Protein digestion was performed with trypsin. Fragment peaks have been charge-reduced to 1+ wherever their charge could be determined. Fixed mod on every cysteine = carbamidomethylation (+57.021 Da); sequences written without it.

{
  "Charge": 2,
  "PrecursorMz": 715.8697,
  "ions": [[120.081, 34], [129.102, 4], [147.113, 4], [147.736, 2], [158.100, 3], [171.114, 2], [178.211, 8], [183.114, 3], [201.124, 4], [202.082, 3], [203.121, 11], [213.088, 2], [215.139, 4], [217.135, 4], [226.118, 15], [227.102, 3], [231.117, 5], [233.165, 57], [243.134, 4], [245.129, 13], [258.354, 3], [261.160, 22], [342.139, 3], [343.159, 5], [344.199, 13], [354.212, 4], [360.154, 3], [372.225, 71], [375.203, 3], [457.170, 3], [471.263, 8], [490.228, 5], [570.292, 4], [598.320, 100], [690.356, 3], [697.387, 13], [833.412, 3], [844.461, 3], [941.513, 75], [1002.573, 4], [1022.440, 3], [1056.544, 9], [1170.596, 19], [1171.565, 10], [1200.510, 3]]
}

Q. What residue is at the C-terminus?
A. Lysine, i.e. K.

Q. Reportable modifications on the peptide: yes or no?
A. No reportable modification.

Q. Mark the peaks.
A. 120.081 imm F; 129.102 y1-H2O; 147.113 y1; 213.088 internal-DP; 217.135 internal-PF-CO; 226.118 internal-PQ; 227.102 internal-PE; 233.165 a2; 245.129 internal-PF; 261.160 b2; 343.159 internal-LND; 344.199 internal-PFV; 354.212 y3-H2O; 360.154 internal-DPF; 372.225 y3; 375.203 b3; 471.263 y8^2; 490.228 b4; 570.292 internal-PFVPE; 598.320 y5; 697.387 y6; 833.412 b7; 844.461 y7; 941.513 y8; 1056.544 y9; 1170.596 y10

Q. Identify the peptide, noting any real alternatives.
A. FLNDPFVPEPQK, confident

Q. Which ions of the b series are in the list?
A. b2, b3, b4 and b7.

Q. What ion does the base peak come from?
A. The ion observed at m/z 598.320 is y5. It represents the last 5 residues (PEPQK), charge 1+.

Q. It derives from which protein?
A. SFRICE_001661 (LOC118276206, A0A2H1VHI5, Spodoptera frugiperda), residues 438 to 449; the same sequence is also encoded elsewhere (other genes: 1).

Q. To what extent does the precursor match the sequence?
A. The error is +0.5 ppm relative to the theoretical m/z of 715.8694.